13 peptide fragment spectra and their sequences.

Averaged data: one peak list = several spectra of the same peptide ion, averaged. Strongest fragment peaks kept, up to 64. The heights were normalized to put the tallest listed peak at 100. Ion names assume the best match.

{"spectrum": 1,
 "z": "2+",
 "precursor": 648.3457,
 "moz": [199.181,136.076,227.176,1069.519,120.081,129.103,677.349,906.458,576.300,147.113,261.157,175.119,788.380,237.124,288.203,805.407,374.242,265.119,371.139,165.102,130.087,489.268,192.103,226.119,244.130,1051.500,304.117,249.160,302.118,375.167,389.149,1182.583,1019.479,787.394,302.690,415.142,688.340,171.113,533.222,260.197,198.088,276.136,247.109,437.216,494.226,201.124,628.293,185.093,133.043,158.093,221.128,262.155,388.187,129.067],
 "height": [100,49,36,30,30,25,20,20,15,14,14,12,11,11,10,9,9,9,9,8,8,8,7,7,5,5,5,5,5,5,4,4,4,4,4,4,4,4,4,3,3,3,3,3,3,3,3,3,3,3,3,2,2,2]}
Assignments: 147.113 [y1 +K], 261.157 [y2 +N], 374.242 [y3 +L], 489.268 [y4 +D], 576.300 [y5 +S], 677.349 [y6 +T], 805.407 [y7 +Q], 906.458 [y8 +T], 1069.519 [y9 +Y], 227.176 [b2 +LI], 129.103 [y1-H2O], 130.087 [y1-NH3], 244.130 [y2-NH3], 787.394 [y7-H2O], 788.380 [y7-NH3], 1051.500 [y9-H2O], 199.181 [a2], 237.124 [YT-CO internal], 247.109 [YT-H2O internal], 265.119 [YT internal], 304.117 [TSD internal], 494.226 [YTQT internal], 136.076 [immonium Y]
Likeliest peptide: LIYTQTSDLNK
Chance of being right: 99%

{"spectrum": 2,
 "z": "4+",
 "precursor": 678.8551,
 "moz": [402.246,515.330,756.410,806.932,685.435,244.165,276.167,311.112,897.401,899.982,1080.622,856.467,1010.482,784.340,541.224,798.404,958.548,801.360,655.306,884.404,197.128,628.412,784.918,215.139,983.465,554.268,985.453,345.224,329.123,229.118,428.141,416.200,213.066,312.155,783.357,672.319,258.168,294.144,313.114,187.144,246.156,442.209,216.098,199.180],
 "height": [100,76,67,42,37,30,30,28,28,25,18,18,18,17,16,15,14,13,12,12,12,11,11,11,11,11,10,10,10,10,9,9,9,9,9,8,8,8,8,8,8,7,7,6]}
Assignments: 246.156 [y2 +AR], 345.224 [y3 +V], 402.246 [y4 +G], 515.330 [y5 +I], 258.168 [y5^2], 628.412 [y6 +I], 685.435 [y7 +G], 958.548 [y9 +C[+57.0215]L], 756.410 [y14^2], 806.932 [y15^2 +T], 856.467 [y16^2 +V], 899.982 [y17^2 +S], 229.118 [b2 +LD], 672.319 [b6], 801.360 [b7 +E], 541.224 [b5-H2O], 783.357 [b7-H2O], 784.340 [b7-NH3], 983.465 [b9-H2O], 187.144 [TI-CO internal], 197.128 [TI-H2O internal], 215.139 [TI internal], 216.098 [NT internal], 554.268 [PNRAD internal]
Likeliest peptide: LDDNTIEISVTPNRADC[+57.0215]LGIIGVAR
Chance of being right: 99%

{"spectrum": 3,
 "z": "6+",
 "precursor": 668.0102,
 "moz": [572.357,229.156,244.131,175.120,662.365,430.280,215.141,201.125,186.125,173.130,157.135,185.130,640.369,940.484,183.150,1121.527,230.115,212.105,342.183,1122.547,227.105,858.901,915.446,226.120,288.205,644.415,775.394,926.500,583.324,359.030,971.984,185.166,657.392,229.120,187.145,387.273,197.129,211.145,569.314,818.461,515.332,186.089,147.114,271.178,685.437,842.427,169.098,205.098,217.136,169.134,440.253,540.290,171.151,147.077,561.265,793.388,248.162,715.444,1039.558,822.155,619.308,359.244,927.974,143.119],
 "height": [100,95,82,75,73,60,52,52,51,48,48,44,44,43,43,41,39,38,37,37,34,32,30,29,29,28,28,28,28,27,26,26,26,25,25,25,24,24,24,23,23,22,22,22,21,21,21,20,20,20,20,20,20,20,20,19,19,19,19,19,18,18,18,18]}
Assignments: 175.120 [y1 +R], 288.205 [y2 +L], 387.273 [y3 +V], 515.332 [y5 +GA], 572.357 [y6 +G], 685.437 [y7 +L], 185.130 [b2 +LA], 858.901 [b15^2], 915.446 [b16^2 +L], 971.984 [b17^2 +L], 271.178 [y2-NH3], 157.135 [a2], 186.089 [GGA internal], 226.120 [ATA-H2O internal], 244.131 [ATA internal]
Likeliest peptide: LAFENPVSHHFAHNDLLLADDATAFSHSFLLGGAVLR
Chance of being right: 90%

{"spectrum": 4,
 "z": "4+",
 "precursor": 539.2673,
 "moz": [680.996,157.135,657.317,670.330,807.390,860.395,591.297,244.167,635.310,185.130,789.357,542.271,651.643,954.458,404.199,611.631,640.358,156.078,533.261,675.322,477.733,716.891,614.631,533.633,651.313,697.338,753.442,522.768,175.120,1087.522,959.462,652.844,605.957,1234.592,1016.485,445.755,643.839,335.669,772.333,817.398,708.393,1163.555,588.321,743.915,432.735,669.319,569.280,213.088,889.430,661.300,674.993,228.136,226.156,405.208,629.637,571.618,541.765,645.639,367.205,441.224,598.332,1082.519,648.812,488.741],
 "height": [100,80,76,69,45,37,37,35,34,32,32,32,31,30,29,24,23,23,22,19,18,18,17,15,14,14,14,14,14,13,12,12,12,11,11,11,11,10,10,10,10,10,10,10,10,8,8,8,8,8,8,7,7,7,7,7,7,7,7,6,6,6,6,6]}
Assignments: 156.078 [y1 +H], 441.224 [y3 +RE], 542.271 [y4 +T], 670.330 [y5 +Q], 335.669 [y5^2], 807.390 [y6 +H], 404.199 [y6^2], 954.458 [y7 +F], 477.733 [y7^2], 1082.519 [y8 +Q], 541.765 [y8^2], 591.297 [y9^2 +V], 648.812 [y10^2 +D], 697.338 [y11^2 +P], 571.618 [y13^3 +RY], 614.631 [y14^3 +E], 657.317 [y15^3 +Q], 680.996 [y16^3 +A], 185.130 [b2 +LA], 598.332 [b5 +QER], 157.135 [a2], 213.088 [PD internal], 228.136 [VQ internal]
Likeliest peptide: LAQERYPDVQFHQTREH
Chance of being right: 99%

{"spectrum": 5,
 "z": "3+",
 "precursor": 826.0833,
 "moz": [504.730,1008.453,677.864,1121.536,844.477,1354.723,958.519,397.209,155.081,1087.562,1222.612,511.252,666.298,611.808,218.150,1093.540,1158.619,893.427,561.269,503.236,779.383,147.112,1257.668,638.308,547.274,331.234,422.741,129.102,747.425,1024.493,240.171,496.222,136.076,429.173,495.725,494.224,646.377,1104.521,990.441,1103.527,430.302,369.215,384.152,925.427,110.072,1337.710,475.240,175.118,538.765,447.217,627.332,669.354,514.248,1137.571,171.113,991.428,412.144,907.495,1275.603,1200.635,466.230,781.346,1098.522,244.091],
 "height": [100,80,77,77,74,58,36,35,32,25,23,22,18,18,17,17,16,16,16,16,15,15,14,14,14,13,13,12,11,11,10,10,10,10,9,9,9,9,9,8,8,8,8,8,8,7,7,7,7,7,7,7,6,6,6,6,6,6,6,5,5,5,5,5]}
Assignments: 147.112 [y1 +K], 218.150 [y2 +A], 331.234 [y3 +L], 430.302 [y4 +V], 646.377 [y6 +SE], 747.425 [y7 +T], 844.477 [y8 +P], 422.741 [y8^2], 503.236 [b4], 666.298 [b5 +Y], 779.383 [b6 +L], 893.427 [b7 +N], 447.217 [b7^2], 1008.453 [b8 +D], 504.730 [b8^2], 1121.536 [b9 +I], 561.269 [b9^2], 1275.603 [b11 +PG], 638.308 [b11^2], 129.102 [y1-H2O], 669.354 [y13-H2O^2], 990.441 [b8-H2O], 991.428 [b8-NH3], 495.725 [b8-H2O^2], 1103.527 [b9-H2O], 475.240 [a4], 1093.540 [a9], 155.081 [PG internal], 171.113 [GL internal], 397.209 [PGLE internal], 514.248 [PTSEV internal], 627.332 [PTSEVL internal], 110.072 [immonium H], 136.076 [immonium Y], 496.222 [b8-H2O^2 13C], 1104.521 [b9-H2O 13C]
Likeliest peptide: LDHHYLNDIPGLEN[+0.9840]PTSEVLAK
Chance of being right: 99%

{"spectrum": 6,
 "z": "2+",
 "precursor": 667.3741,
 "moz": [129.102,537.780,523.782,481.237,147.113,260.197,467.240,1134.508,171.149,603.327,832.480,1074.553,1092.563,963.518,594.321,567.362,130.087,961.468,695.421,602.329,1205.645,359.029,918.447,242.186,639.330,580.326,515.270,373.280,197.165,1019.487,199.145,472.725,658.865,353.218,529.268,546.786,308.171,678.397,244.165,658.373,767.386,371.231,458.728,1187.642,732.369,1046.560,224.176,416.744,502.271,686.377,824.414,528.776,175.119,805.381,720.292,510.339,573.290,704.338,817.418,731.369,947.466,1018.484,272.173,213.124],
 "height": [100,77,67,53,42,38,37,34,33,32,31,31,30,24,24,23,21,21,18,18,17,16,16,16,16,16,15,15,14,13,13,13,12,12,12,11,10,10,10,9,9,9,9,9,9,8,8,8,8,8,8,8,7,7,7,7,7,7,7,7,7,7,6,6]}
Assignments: 147.113 [y1 +K], 260.197 [y2 +I], 373.280 [y3 +L], 510.339 [y4 +H], 567.362 [y5 +G], 695.421 [y6 +Q], 832.480 [y7 +H], 416.744 [y7^2], 963.518 [y8 +M], 1092.563 [y9 +E], 546.786 [y9^2], 1205.645 [y10 +L], 603.327 [y10^2], 242.186 [b2 +KL], 371.231 [b3 +E], 502.271 [b4 +M], 639.330 [b5 +H], 767.386 [b6 +Q], 824.414 [b7 +G], 961.468 [b8 +H], 481.237 [b8^2], 1074.553 [b9 +L], 537.780 [b9^2], 1187.642 [b10 +I], 594.321 [b10^2], 129.102 [y1-H2O], 130.087 [y1-NH3], 678.397 [y6-NH3], 224.176 [b2-H2O], 353.218 [b3-H2O], 472.725 [b8-NH3^2], 528.776 [b9-H2O^2], 529.268 [b9-NH3^2], 1046.560 [a9], 658.373 [parent-H2O^2], 658.865 [parent-NH3^2], 308.171 [GHL internal]
Likeliest peptide: KLEMHQGHLIK
Chance of being right: 99%

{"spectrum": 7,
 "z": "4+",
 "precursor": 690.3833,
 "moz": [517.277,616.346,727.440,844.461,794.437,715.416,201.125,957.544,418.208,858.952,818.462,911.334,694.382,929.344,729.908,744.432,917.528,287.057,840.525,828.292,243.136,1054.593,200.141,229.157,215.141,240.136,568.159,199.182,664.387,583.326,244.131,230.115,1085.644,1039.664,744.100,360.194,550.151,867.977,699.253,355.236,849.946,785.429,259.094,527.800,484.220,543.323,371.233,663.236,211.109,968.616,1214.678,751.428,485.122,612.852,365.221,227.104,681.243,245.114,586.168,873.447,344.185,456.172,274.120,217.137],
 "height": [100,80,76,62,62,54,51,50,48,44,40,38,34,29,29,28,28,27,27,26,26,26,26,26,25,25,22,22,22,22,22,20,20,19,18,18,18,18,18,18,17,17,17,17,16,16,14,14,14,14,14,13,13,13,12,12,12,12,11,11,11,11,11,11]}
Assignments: 818.462 [y7], 917.528 [y8 +V], 1054.593 [y9 +H], 527.800 [y9^2], 612.852 [y11^2 +GI], 694.382 [y12^2 +Y], 794.437 [y14^2 +SI], 867.977 [y15^2 +F], 355.236 [b3 +LIQ], 616.346 [y5-NH3], 785.429 [y14-H2O^2], 199.182 [a2]
Likeliest peptide: LIQLWEQLFSIYGIHVGQMLLTR
Chance of being right: 90%

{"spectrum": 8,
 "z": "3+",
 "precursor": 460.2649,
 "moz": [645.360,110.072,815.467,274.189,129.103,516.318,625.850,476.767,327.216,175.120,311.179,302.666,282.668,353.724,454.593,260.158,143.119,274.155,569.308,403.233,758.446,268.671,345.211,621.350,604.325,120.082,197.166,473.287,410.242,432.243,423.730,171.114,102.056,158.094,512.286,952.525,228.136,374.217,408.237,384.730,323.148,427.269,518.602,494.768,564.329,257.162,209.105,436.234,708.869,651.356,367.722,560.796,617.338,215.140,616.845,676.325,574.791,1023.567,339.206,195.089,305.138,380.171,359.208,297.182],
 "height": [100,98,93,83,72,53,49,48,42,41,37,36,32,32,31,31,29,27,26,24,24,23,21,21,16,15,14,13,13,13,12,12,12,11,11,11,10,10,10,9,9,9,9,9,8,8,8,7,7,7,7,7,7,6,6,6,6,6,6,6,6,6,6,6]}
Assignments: 175.120 [y1 +R], 274.189 [y2 +V], 403.233 [y3 +E], 516.318 [y4 +L], 645.360 [y5 +E], 758.446 [y6 +I], 815.467 [y7 +G], 408.237 [y7^2], 952.525 [y8 +H], 476.767 [y8^2], 1023.567 [y9 +A], 512.286 [y9^2], 569.308 [y10^2 +N], 625.850 [y11^2 +L], 427.269 [b4], 564.329 [b5 +H], 282.668 [b5^2], 621.350 [b6 +G], 311.179 [b6^2], 367.722 [b7^2 +I], 432.243 [b8^2 +E], 158.094 [y1-NH3], 257.162 [y2-NH3], 560.796 [y10-NH3^2], 616.845 [y11-H2O^2], 617.338 [y11-NH3^2], 339.206 [b3-NH3], 410.242 [b4-NH3], 274.155 [b5-NH3^2], 604.325 [b6-NH3], 302.666 [b6-NH3^2], 359.208 [b7-NH3^2], 423.730 [b8-NH3^2], 454.593 [parent-NH3^3], 143.119 [GI-CO internal], 171.114 [GI internal], 195.089 [HG internal], 209.105 [AH internal], 228.136 [LN internal], 323.148 [NAH internal], 380.171 [NAHG internal], 436.234 [LNAH internal], 102.056 [immonium E], 110.072 [immonium H]
Likeliest peptide: KLNAHGIELEVR
Chance of being right: 99%

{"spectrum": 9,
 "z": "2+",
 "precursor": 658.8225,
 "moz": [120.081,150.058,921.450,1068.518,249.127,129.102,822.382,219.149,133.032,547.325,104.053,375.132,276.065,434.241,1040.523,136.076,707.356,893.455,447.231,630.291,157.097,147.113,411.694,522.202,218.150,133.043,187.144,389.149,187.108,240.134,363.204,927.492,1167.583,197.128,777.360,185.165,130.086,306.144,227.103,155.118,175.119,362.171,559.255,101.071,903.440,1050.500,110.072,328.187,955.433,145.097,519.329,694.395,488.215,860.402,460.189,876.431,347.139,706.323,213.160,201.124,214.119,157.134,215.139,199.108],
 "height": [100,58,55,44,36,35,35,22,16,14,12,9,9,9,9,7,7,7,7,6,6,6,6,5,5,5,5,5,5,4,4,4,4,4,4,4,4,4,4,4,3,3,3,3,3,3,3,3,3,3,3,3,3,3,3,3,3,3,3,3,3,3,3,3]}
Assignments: 150.058 [y1 +M], 249.127 [y2 +V], 363.204 [b3 +KYA], 434.241 [b4 +A], 547.325 [b5 +L], 707.356 [b6 +C[+57.0215]], 822.382 [b7 +D], 411.694 [b7^2], 921.450 [b8 +V], 1068.518 [b9 +F], 1167.583 [b10 +V], 903.440 [b8-H2O], 1050.500 [b9-H2O], 519.329 [a5], 893.455 [a8], 1040.523 [a9], 276.065 [C[+57.0215]D internal], 306.144 [YAA internal], 362.171 [DVF internal], 375.132 [C[+57.0215]DV internal], 389.149 [LC[+57.0215]D internal], 460.189 [ALC[+57.0215]D internal], 488.215 [LC[+57.0215]DV internal], 522.202 [C[+57.0215]DVF internal], 104.053 [immonium M], 120.081 [immonium F], 133.043 [immonium C(cam)], 136.076 [immonium Y]
Likeliest peptide: KYAALC[+57.0215]DVFVM
Chance of being right: 99%

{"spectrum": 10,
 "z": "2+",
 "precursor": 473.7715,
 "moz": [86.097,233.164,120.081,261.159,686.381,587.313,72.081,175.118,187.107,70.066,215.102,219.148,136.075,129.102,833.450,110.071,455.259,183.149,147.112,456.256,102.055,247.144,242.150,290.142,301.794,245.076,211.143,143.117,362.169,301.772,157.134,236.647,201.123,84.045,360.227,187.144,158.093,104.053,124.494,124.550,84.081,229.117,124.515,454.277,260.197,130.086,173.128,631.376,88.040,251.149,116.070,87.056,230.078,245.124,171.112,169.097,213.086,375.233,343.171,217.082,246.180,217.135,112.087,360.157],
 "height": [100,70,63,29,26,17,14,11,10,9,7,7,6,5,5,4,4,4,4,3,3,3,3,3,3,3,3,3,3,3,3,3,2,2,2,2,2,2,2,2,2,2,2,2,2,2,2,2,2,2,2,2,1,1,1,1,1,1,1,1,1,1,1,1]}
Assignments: 175.118 [y1 +R], 375.233 [y3 +LS], 236.647 [y4^2 +P], 587.313 [y5 +D], 686.381 [y6 +V], 833.450 [y7 +F], 261.159 [b2 +LF], 360.227 [b3 +V], 158.093 [y1-NH3], 245.124 [y2-NH3], 454.277 [y4-H2O], 455.259 [y4-NH3], 233.164 [a2], 173.128 [LS-CO internal], 183.149 [PL-CO internal], 187.107 [VD-CO internal], 201.123 [LS internal], 211.143 [PL internal], 213.086 [DP internal], 215.102 [VD internal], 219.148 [FV-CO internal], 247.144 [FV internal], 362.169 [FVD internal], 70.066 [immonium P], 72.081 [immonium V], 86.097 [immonium L/I], 88.040 [immonium D], 112.087 [immonium R-NH3], 120.081 [immonium F]
Likeliest peptide: LFVDPLSR
Chance of being right: 99%

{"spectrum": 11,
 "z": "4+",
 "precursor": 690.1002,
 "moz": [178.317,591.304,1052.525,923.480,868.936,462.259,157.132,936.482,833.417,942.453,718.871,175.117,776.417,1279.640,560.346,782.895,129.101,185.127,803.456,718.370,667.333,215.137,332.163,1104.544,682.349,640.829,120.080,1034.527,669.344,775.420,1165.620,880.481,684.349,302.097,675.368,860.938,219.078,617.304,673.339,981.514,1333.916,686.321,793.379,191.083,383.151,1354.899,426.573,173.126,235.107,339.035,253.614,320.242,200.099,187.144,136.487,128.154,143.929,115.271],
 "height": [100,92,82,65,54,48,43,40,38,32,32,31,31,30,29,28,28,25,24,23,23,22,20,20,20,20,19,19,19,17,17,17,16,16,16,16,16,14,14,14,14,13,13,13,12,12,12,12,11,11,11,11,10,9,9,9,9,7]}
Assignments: 175.117 [y1 +R], 462.259 [y4 +STV], 591.304 [y5 +E], 803.456 [y7 +IV], 1104.544 [y10 +N[+0.9840]GE], 684.349 [b6], 880.481 [b8 +PV], 981.514 [b9 +T], 673.339 [y6-NH3], 667.333 [b6-NH3], 302.097 [N[+0.9840]GE internal]
Likeliest peptide: KLPEDTPVTAQTSIGDN[+0.9840]GEIVESTVR
Chance of being right: 90%

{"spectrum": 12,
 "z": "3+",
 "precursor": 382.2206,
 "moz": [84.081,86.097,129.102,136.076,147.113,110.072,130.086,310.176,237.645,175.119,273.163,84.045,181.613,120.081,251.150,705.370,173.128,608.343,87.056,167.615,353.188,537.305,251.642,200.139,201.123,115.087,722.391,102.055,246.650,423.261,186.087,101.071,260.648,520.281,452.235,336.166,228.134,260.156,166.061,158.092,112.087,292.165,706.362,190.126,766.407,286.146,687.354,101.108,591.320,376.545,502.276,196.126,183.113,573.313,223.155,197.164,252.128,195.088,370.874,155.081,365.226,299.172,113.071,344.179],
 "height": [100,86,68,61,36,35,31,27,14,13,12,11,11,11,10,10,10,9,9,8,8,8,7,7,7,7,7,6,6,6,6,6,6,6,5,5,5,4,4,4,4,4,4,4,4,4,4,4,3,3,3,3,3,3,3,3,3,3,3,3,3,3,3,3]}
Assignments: 147.113 [y1 +K], 310.176 [y2 +Y], 423.261 [y3 +I], 766.407 [y7], 452.235 [y8^2 +H], 190.126 [b3^2 +KIH], 537.305 [b5 +GT], 608.343 [b6 +A], 722.391 [b7 +N], 129.102 [y1-H2O], 130.086 [y1-NH3], 292.165 [y2-H2O], 181.613 [b3-NH3^2], 520.281 [b5-NH3], 260.156 [b5-H2O^2], 260.648 [b5-NH3^2], 591.320 [b6-NH3], 705.370 [b7-NH3], 353.188 [b7-NH3^2], 101.108 [a1], 376.545 [parent-NH3^3], 158.092 [AN-CO internal], 186.087 [AN internal], 195.088 [HG internal], 200.139 [NI-CO internal], 223.155 [IH-CO internal], 228.134 [NI internal], 251.150 [IH internal], 299.172 [ANI internal], 84.081 [immonium K-NH3], 86.097 [immonium L/I], 87.056 [immonium N], 110.072 [immonium H], 136.076 [immonium Y], 706.362 [b7-NH3 13C]
Likeliest peptide: KIHGTANIYK
Chance of being right: 99%

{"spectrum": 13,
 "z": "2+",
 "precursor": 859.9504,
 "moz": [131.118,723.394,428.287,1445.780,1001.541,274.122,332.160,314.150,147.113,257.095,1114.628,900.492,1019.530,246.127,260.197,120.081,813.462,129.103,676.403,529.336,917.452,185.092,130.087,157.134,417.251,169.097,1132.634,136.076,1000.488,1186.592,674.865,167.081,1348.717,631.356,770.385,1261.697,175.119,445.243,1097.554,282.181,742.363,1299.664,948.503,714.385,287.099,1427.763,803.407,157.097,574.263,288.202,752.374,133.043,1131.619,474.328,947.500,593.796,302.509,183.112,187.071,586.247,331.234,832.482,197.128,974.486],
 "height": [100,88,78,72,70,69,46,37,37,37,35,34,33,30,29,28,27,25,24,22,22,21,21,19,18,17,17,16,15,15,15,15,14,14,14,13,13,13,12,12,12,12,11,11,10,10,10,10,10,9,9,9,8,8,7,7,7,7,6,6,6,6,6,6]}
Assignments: 147.113 [y1 +K], 260.197 [y2 +L], 331.234 [y3 +A], 428.287 [y4 +P], 529.336 [y5 +T], 676.403 [y6 +F], 813.462 [y7 +H], 900.492 [y8 +S], 1001.541 [y9 +T], 1114.628 [y10 +I], 1261.697 [y11 +F], 631.356 [y11^2], 1348.717 [y12 +S], 674.865 [y12^2], 1445.780 [y13 +P], 723.394 [y13^2], 803.407 [y14^2 +C[+57.0215]], 274.122 [b2 +LC[+57.0215]], 129.103 [y1-H2O], 130.087 [y1-NH3], 1427.763 [y13-H2O], 714.385 [y13-H2O^2], 246.127 [a2], 157.097 [PS-CO internal], 167.081 [PS-H2O internal], 169.097 [PA internal], 185.092 [PS internal], 282.181 [PAL internal], 314.150 [PSF-H2O internal], 332.160 [PSF internal], 445.243 [PSFI internal], 120.081 [immonium F], 133.043 [immonium C(cam)]
Likeliest peptide: LC[+57.0215]PSFITSHFTPALK
Chance of being right: 99%

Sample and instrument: The sample material stems from Escherichia coli. Precursor fragmentation: HCD.